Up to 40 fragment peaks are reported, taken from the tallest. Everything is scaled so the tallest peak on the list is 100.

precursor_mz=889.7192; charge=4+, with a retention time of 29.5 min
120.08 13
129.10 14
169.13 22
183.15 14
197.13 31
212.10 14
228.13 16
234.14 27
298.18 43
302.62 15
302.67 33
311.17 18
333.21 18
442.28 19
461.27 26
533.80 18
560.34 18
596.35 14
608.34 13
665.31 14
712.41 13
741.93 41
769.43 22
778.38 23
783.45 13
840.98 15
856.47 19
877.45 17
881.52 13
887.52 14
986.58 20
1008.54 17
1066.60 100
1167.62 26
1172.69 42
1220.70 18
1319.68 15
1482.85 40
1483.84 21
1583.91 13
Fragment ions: 712.41 y7, 769.43 y8, 856.47 y9, 1066.60 y11, 533.80 y11 2+, 665.31 b7, 778.38 b8, 877.45 b9
Interpretation: HAGDLGNIVANAEGIAETTIVDSQIPLSGPNAVVGR, probability 0.60
Measured neutral mass: 3554.848 Da
Likely co-fragmented peptide: VPTPNVSVVDLVVQVSK (2+), giving 197.13 b2, 234.14 y2, 298.18 b3, 333.21 y3, 461.27 y4, 560.34 y5, 608.34 b6, 887.52 y8, 1008.54 b10, 1172.69 y11, 1482.85 y14

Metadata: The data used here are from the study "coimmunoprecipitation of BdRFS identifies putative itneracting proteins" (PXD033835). Organism of origin: Brachypodium distachyon. Sample conditions: material: leaf; health: healthy; extract: co-immunoprecipitation eluate, in-gel trypsin digest. The protein sample was treated with trypsin for digestion. The peptide ions were fragmented by HCD; the mass spectrometer was Q Exactive HF.